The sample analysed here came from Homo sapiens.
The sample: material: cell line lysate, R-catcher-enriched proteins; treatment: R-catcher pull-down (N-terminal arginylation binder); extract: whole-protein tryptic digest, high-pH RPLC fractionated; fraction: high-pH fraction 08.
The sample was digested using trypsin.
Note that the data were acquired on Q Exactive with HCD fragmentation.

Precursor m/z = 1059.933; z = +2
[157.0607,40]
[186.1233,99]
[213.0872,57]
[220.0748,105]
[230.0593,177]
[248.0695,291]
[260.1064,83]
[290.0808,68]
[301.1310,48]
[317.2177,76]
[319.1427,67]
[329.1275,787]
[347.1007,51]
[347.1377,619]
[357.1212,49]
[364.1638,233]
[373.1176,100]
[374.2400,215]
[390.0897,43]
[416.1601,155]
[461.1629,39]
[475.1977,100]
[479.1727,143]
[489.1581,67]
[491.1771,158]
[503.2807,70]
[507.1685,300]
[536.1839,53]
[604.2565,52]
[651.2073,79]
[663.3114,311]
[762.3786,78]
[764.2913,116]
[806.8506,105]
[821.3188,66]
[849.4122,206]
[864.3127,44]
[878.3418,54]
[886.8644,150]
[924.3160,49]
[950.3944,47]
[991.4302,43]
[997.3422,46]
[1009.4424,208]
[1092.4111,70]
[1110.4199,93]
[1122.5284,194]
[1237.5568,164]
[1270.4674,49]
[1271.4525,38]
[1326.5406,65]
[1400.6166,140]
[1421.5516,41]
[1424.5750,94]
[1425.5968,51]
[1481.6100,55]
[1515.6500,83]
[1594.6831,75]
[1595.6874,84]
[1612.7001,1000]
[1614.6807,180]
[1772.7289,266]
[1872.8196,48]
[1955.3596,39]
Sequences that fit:
1. C(+57.02)SVC(+57.02)PDYDLC(+57.02)SVC(+57.02)EGKGL: very high
PTMs: carbamidomethylation on C1, carbamidomethylation on C4, carbamidomethylation on C10 and carbamidomethylation on C13
Formula: C85H135N23O32S4
Monoisotopic mass: 2117.8526 Da
Intensity explained: 82%
Bond coverage: 14 of 17
Species: Homo sapiens
Measured neutral mass: 2117.851 Da
Cleavage: one end was not made by the enzyme
Residues the ladder does not order: C1-S2, K16-L18
Annotated peaks:
[157.0607,40] (?)
[186.1233,99] (int. GK)
[213.0872,57] (int. PD)
[220.0748,105] (a2)
[230.0593,177] (b2-H2O)
[248.0695,291] (b2)
[260.1064,83] (int. VC(+57.02))
[290.0808,68] (int. C(+57.02)E)
[301.1310,48] (?)
[317.2177,76] (y3)
[319.1427,67] (a3)
[329.1275,787] (b3-H2O)
[347.1007,51] (int. C(+57.02)EG)
[347.1377,619] (b3)
[357.1212,49] (?)
[364.1638,233] (?)
[373.1176,100] (int. C(+57.02)PD)
[374.2400,215] (y4)
[390.0897,43] (?)
[416.1601,155] (?)
[461.1629,39] (?)
[475.1977,100] (int. C(+57.02)EGK)
[479.1727,143] (a4)
[489.1581,67] (b4-H2O)
[491.1771,158] (int. PDYD)
[503.2807,70] (y5)
[507.1685,300] (b4)
[536.1839,53] (int. C(+57.02)PDY)
[604.2565,52] (int. PDYDL)
[651.2073,79] (?)
[663.3114,311] (y6)
[762.3786,78] (y7)
[764.2913,116] (int. PDYDLC(+57.02))
[806.8506,105] (y14++)
[821.3188,66] (?)
[849.4122,206] (y8)
[864.3127,44] (?)
[878.3418,54] (?)
[886.8644,150] (y15++)
[924.3160,49] (?)
[950.3944,47] (?)
[991.4302,43] (y9-H2O)
[997.3422,46] (b8)
[1009.4424,208] (y9)
[1092.4111,70] (b9-H2O)
[1110.4199,93] (b9)
[1122.5284,194] (y10)
[1237.5568,164] (y11)
[1270.4674,49] (?)
[1271.4525,38] (?)
[1326.5406,65] (?)
[1400.6166,140] (y12)
[1421.5516,41] (?)
[1424.5750,94] (?)
[1425.5968,51] (?)
[1481.6100,55] (?)
[1515.6500,83] (y13)
[1594.6831,75] (y14-H2O)
[1595.6874,84] (y14-H2O 13C)
[1612.7001,1000] (y14)
[1614.6807,180] (?)
[1772.7289,266] (y15)
[1872.8196,48] (?)
[1955.3596,39] (?)